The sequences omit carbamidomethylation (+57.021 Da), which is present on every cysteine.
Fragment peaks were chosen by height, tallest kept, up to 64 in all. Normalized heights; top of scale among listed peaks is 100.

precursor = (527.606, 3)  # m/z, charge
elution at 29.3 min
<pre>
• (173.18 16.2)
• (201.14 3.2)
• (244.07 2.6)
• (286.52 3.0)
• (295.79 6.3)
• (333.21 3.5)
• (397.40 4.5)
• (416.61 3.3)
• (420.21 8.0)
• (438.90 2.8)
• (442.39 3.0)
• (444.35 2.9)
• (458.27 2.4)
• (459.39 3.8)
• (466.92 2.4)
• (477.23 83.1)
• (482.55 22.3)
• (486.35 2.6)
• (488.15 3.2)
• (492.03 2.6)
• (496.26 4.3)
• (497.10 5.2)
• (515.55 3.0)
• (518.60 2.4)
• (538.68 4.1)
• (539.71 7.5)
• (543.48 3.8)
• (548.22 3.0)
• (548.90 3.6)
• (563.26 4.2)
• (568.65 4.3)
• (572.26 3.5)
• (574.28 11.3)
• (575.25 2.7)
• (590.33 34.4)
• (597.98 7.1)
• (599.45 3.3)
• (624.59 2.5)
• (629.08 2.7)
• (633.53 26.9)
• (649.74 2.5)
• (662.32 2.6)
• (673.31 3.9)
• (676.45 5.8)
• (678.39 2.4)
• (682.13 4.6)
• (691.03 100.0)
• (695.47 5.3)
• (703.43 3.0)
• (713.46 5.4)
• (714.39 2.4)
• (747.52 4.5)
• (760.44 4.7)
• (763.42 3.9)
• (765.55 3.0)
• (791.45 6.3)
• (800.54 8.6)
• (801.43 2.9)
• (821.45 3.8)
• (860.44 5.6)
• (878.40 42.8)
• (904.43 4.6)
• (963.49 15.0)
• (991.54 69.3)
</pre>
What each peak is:
333.21  y3 +SAR
420.21  y4 +S
477.23  y5 +G
590.33  y6 +L
703.43  y7 +L
760.44  y8 +G
633.53  y12(2+)
691.03  y13(2+) +D
747.52  y14(2+) +L
201.14  b2 +SL
821.45  b7
878.40  b8 +G
991.54  b9 +L
496.26  b9(2+)
482.55  y10-NH3(2+)
860.44  b8-H2O
173.18  a2
963.49  y10-NH3 or a9
Sequence: SLDERGYGLLGSSAR [high]
PTMs: none
Molecular formula: C66H109N21O24
Intensity explained: 71%
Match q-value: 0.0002

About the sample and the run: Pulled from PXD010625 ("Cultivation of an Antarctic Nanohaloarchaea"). Recorded for this sample: run type: fraction series; organism: Candidatus Nanohaloarchaeum antarcticus with Halorubrum lacusprofundi (enrichment co-culture); material: cells (whole cell protein extract); extract: SDS-PAGE gel slice, in-gel trypsin digest; fraction: gel slice below 52 kDa. Enzymatic digestion was performed using trypsin. Spectrometer: Orbitrap Fusion Lumos. Fragment m/z values are accurate only to about 0.5.